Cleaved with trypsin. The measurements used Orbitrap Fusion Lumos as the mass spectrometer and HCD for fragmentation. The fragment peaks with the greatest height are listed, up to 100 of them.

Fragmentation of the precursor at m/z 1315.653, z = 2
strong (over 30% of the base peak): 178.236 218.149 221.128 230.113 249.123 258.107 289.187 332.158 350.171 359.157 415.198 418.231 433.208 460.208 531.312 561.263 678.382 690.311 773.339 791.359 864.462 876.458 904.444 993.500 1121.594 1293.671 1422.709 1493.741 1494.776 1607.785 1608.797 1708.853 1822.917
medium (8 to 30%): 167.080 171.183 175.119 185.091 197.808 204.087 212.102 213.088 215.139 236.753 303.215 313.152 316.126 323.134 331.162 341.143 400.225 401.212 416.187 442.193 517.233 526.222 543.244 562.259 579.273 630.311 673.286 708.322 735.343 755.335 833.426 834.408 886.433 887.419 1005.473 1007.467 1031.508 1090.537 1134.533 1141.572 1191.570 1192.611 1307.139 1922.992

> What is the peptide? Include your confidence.
#1 TFTTQETITNAETAKEWFLEAAK: high

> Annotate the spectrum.
y2 218.149 | y3 289.187 | y4 418.231 | y5 531.312 | y6 678.382 | y7 864.462 | y8 993.500 | y9 1121.594 | y11 1293.671 | y12 1422.709 | y13 1493.741 | y14 1607.785 | y15 1708.853 | y17 1922.992 | y19++ 1090.537 | b2 249.123 | b3 350.171 | b5 579.273 | b6 708.322 | y4-H2O 400.225 | b3-H2O 332.158 | b4-H2O 433.208 | b5-H2O 561.263 | b5-NH3 562.259 | b6-H2O 690.311 | b7-H2O 791.359 | b8-H2O 904.444 | b9-H2O 1005.473 | b11-NH3 1191.570 | a2 221.128 | p-NH3++ 1307.139 | TQ-H2O internal 212.102 | TI internal 215.139 | TQ internal 230.113 | QE internal 258.107 | TTQ-H2O internal 313.152 | EW internal 316.126 | TTQ internal 331.162 | TQE-H2O internal 341.143 | TQE internal 359.157 | y14 isotope 1608.797

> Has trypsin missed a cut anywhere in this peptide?
The sequence shows 1: after K15.

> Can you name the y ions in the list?
y2, y3, y4, y5, y6, y7, y8, y9, y11, y12, y13, y14, y15, y17 and y19.